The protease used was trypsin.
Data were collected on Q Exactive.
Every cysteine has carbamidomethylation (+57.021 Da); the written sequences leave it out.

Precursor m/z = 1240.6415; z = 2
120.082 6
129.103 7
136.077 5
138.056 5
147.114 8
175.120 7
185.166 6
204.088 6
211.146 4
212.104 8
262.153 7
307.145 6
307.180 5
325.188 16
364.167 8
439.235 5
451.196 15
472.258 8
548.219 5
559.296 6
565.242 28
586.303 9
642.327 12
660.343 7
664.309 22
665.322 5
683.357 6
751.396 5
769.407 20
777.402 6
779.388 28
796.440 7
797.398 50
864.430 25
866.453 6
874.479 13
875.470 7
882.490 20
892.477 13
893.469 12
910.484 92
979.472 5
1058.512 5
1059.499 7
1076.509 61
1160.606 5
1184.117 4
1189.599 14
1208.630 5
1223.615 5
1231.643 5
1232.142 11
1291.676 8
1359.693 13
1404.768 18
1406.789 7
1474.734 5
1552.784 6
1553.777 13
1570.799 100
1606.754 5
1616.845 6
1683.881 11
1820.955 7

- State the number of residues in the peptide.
  The peptide is 23 residues long.

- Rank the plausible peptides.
  NPLFSTHIPNGLLPDSIVNSGCK
P(correct): 99%
Could also be: none close

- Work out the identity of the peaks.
  120.082 [immonium F]; 129.103 [y(1)-H2O]; 147.114 [y(1)]; 211.146 [int(PL)]; 212.104 [b(2)]; 307.145 [y(2)]; 307.180 [b(3)-H2O]; 325.188 [b(3)]; 364.167 [y(3)]; 439.235 [int(STHI)]; 451.196 [y(4)]; 472.258 [b(4)]; 548.219 [y(5)-NH3]; 559.296 [b(5)]; 565.242 [y(5)]; 586.303 [y(11)-H2O++]; 642.327 [b(6)-H2O]; 660.343 [b(6)]; 664.309 [y(6)]; 683.357 [int(PLFSTH)]; 769.407 [a(7)]; 777.402 [y(7)]; 779.388 [b(7)-H2O]; 797.398 [b(7)]; 864.430 [y(8)]; 882.490 [a(8)]; 892.477 [b(8)-H2O]; 910.484 [b(8)]; 1058.512 [y(10)-H2O]; 1076.509 [y(10)]; 1189.599 [y(11)]; 1231.643 [precursor-H2O++]; 1232.142 [precursor-NH3++]; 1291.676 [b(12)]; 1359.693 [y(13)]; 1404.768 [b(13)]; 1552.784 [y(15)-H2O]; 1553.777 [y(15)-NH3]; 1570.799 [y(15)]; 1616.845 [b(15)]; 1683.881 [y(16)]; 1820.955 [y(17)]